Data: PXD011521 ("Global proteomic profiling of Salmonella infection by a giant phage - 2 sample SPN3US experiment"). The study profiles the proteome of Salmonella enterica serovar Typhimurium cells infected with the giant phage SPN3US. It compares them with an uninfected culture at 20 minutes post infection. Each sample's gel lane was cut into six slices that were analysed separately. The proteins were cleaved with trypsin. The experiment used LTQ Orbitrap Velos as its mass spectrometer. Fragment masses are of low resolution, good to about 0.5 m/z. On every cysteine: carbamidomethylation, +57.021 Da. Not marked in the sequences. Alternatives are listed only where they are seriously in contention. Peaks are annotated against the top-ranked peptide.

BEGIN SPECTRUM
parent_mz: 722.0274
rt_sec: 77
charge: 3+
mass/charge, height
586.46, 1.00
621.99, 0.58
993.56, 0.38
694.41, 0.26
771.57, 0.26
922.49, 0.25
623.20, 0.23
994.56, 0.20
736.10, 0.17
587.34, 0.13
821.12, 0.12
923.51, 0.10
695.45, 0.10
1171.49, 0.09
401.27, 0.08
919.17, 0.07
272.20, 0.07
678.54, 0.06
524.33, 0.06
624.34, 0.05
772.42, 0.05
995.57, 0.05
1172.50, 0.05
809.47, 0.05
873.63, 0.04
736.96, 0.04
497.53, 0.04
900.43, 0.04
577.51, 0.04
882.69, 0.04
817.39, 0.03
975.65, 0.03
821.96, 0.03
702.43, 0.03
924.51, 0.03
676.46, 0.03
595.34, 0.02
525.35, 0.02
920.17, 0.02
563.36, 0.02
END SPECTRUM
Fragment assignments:
272.20 y2 +PR
401.27 y3 +E
587.34 y5 +SV
702.43 y6 +D
817.39 y7 +D
1171.49 y10 +PEQ
586.46 y10^2
621.99 y11^2 +A
678.54 y12^2 +I
736.10 y13^2 +D
771.57 y14^2 +A
821.12 y15^2 +V
919.17 y17^2 +PV
524.33 b5
694.41 b7 +VA
809.47 b8 +D
922.49 b9 +I
993.56 b10 +A
497.53 b10^2
882.69 b17^2
676.46 b7-H2O
873.63 b17-H2O^2
525.35 b5 13C
695.45 b7 13C
923.51 b9 13C
994.56 b10 13C
1172.50 y10 13C
Peptide call: VDLPVVADIAPEQDDSVEPR
ID confidence: 99%
Modified residues: none
Calculated mass: 2163.0695 Da
Precursor mass error: -4.2 ppm
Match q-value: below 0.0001
Order not shown by the fragments: V1-L3, P4-V5, P11-Q13, S16-V17, P19-R20